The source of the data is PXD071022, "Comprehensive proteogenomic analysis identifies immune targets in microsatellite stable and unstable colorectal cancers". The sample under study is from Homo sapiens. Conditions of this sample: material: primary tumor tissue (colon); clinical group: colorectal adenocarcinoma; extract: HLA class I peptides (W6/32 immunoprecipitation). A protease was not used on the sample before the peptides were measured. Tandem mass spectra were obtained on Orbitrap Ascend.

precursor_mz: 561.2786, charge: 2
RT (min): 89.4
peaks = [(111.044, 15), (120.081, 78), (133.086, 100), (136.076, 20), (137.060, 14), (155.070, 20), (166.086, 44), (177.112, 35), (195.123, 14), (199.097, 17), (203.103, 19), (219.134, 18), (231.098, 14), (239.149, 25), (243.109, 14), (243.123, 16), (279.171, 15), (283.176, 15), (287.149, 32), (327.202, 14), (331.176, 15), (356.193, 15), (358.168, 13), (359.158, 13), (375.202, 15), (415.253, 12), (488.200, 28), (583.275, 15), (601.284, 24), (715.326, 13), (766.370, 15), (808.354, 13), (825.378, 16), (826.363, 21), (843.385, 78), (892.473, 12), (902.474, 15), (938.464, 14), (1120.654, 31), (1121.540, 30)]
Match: TEQELNQIF
Conf.: 0.99
Other contenders: -
Modifications: none; Precursor error: +2.3 ppm; Cleavages seen: 7 of 8; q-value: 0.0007; From protein: Rho guanine nucleotide exchange factor 3 (ARHGEF3, Q9NR81); Protein positions: 159-167; Protein's organism: Homo sapiens
Matched peaks: imm(F) = 120.08; y(1) = 166.09; a(2) = 203.10; b(2) = 231.10; int. NQ = 243.11; y(2) = 279.17; int. LNQ = 356.19; b(3) = 359.16; b(4) = 488.20; b(5)-H2O = 583.28; b(5) = 601.28; b(6) = 715.33; b(7)-H2O = 825.38; b(7)-NH3 = 826.36; b(7) = 843.39; b(8)-H2O = 938.46